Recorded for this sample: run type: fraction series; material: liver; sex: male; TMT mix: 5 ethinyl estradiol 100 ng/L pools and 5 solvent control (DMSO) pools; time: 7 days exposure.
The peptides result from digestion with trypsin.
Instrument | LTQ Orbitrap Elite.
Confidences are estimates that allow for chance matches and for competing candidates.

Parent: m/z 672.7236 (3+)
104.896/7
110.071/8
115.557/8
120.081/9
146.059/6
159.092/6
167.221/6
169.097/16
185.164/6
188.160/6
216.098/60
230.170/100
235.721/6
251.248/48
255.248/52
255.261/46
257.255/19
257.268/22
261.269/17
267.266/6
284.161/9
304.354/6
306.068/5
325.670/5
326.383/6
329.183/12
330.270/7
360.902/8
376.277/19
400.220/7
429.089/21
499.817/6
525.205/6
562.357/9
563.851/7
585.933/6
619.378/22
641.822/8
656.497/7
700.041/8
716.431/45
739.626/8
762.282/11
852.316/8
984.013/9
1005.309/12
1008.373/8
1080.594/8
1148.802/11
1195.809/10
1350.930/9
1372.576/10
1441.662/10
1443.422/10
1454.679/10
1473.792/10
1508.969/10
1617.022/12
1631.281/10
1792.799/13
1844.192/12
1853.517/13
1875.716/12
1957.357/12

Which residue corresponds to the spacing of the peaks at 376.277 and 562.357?
That is a gap of 186.080, so it matches tryptophan (W) (residue mass 186.079).

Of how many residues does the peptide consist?
Number of residues: 14.

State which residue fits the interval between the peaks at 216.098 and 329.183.
Peak-to-peak difference 113.085; matches leucine or isoleucine (L/I), residue mass 113.084.

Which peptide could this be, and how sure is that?
TNLAMMK[TMT6plex]PALPGWK[TMT6plex]
Probability: 0.99

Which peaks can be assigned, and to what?
* 230.170 = whole tag
* 216.098 = b2
* 716.431 = y4
* 619.378 = y3
* 376.277 = y1
* 329.183 = b3
* 562.357 = y2
* 400.220 = b4
* 159.092 = immonium W